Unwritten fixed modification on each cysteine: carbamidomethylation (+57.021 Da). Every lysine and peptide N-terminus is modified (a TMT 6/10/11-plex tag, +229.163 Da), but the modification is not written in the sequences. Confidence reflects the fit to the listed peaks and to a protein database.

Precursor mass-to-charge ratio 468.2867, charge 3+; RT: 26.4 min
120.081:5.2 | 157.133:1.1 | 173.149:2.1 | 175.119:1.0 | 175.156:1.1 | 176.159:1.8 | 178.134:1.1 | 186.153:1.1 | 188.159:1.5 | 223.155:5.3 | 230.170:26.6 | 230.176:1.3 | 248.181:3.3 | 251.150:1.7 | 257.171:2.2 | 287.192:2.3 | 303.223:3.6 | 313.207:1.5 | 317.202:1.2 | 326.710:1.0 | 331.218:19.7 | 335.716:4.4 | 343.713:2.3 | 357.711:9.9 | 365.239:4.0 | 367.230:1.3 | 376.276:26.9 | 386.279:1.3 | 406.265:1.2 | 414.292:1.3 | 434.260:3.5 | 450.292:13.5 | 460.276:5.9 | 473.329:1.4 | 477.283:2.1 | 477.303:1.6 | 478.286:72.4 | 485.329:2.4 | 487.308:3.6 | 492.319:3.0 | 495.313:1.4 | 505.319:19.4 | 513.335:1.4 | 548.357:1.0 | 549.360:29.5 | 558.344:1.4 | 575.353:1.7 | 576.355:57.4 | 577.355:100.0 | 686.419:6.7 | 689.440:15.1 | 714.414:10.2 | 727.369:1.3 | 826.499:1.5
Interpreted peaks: 376.28: y1, 505.32: y2, 576.36: y3, 689.44: y4, 826.50: y5, 331.22: b1, 478.29: b2, 577.36: b3, 714.41: b4, 357.71: b4^2+, 487.31: y2-H2O, 558.34: y3-H2O, 460.28: b2-H2O, 303.22: a1, 450.29: a2, 549.36: a3, 686.42: a4, 223.16: int(HI-CO), 251.15: int(HI), 120.08: Imm-F, 230.17: cleaved tag
Possible peptides:
1. TFVHIAEK	near certain, 99%
Monoisotopic mass: 1401.8386 Da
Share of listed intensity explained: 88%
Order taken from the database: none

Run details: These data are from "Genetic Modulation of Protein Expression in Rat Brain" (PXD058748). Organism(s): Rattus norvegicus. Recorded for this sample: material: whole brain. Peptides were generated by digestion with trypsin. Acquisition: HCD on Orbitrap Fusion.